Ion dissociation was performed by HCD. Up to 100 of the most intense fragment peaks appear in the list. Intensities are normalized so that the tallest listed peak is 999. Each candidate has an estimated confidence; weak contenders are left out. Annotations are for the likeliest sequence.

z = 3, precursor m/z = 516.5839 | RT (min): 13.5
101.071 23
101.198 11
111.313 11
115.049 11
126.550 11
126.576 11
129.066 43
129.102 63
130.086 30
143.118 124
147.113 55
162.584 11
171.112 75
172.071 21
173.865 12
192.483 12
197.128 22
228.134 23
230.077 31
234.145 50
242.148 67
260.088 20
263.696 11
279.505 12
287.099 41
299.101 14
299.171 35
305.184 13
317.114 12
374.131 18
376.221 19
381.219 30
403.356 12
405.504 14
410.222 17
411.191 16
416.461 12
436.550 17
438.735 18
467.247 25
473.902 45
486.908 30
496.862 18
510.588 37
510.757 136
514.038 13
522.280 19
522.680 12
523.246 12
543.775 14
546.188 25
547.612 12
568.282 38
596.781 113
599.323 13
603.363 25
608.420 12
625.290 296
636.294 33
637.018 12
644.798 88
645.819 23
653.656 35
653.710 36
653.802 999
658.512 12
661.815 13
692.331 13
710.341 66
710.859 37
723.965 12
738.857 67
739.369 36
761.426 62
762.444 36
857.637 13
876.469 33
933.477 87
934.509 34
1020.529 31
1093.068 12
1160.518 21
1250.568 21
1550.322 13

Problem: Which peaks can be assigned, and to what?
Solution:
101.071	a(2)
115.049	int(GG)
129.066	b(2)
129.102	y(1)-H2O
130.086	y(1)-NH3
143.118	int(GL-CO)
147.113	y(1)
171.112	int(GL)
172.071	int(GGG)
228.134	int(GLG)
230.077	int(GGD)
234.145	y(2)
242.148	b(3)
260.088	int(GDS)
287.099	int(GGGD)
299.171	b(4)
305.184	y(3)
376.221	y(4)
381.219	y(8)²⁺
438.735	y(9)²⁺
467.247	y(10)²⁺
473.902	y(16)³⁺
510.588	parent-H2O³⁺
510.757	y(11)²⁺
568.282	y(12)²⁺
596.781	y(13)²⁺
603.363	y(6)
625.290	y(14)²⁺
644.798	y(15)-H2O²⁺
653.802	y(15)²⁺
710.341	y(16)²⁺
738.857	y(17)²⁺
761.426	y(8)
876.469	y(9)
933.477	y(10)

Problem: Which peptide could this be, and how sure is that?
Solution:
1) AGLGGGDSGDGTARAASK (99%)